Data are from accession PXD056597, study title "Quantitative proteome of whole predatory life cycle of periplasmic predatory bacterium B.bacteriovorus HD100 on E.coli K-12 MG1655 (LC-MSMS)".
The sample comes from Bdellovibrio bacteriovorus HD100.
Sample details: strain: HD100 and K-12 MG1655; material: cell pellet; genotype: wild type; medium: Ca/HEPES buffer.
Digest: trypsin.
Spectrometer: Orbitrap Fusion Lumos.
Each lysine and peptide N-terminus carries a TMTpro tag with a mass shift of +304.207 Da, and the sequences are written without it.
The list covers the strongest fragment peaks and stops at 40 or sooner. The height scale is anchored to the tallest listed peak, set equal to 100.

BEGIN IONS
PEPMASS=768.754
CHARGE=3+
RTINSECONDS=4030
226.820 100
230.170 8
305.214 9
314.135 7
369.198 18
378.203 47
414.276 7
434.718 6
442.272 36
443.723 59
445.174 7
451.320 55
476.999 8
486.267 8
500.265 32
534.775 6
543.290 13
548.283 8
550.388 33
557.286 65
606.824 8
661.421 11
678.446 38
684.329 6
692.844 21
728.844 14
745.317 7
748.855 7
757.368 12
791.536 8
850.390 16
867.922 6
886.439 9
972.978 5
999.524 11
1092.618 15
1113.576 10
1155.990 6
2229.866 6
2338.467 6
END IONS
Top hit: HPSEMLNVGDEIQVK
Match confidence: secure, 99%
Other candidates: none close
Modifications: only the fixed ones; Formula: C88[13C]14H168N22[15N]4O31S; Theoretical neutral mass: 2303.2441 Da; Cleavages seen: 11 of 14; Protein: Small ribosomal subunit protein bS1 (rpsA, Q6MP05); Residues: 263-277; Protein's organism: Bdellovibrio bacteriovorus
Assignments: 305.214: whole tag, 314.135: internal PSE, 369.198: b4-H2O^2+, 378.203: b4^2+, 414.276: a1, 434.718: b5-H2O^2+, 442.272: b1, 443.723: b5^2+, 445.174: internal PSEM, 451.320: y1, 500.265: b6^2+, 548.283: b7-H2O^2+, 550.388: y2, 557.286: b7^2+, 606.824: b8^2+, 661.421: y3-NH3, 678.446: y3, 684.329: b10-NH3^2+, 692.844: b10^2+, 748.855: b11-NH3^2+, 757.368: b11^2+, 791.536: y4, 886.439: b5, 999.524: b6, 1092.618: y7, 1113.576: b7